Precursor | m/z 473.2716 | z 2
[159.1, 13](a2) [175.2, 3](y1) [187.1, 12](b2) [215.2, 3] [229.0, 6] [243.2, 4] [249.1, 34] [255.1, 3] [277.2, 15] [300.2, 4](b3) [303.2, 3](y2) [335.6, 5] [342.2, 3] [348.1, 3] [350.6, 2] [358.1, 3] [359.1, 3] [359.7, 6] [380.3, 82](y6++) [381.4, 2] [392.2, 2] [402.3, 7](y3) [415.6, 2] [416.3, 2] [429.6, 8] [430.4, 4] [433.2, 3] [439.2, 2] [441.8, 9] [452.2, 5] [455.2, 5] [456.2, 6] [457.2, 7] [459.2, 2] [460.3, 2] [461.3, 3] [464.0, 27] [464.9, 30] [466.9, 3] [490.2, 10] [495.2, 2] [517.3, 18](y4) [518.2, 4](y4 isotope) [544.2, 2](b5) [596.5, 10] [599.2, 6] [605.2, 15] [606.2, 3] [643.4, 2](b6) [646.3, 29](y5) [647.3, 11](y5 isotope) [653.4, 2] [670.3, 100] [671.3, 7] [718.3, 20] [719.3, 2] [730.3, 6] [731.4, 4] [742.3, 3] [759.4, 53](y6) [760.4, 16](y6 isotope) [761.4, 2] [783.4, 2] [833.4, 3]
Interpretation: SVLEDVKR
How sure: 0.99
Mods: none
Molecular formula: C40H72N12O14
Matched intensity: 39%
Cleavages seen: 6 of 7
Neutral mass: 944.529 Da

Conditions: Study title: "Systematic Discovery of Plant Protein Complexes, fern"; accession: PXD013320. In terms of species, the sample is from Ceratopteris richardii. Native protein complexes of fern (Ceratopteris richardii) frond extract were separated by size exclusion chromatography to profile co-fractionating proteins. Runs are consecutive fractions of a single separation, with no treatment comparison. Experimental condition: run type: fraction series; material: frond extract; extract: native extract, size exclusion chromatography. Digested with trypsin. Data were collected on Orbitrap Fusion. Low-resolution MS/MS; allow 0.5 m/z on fragment masses.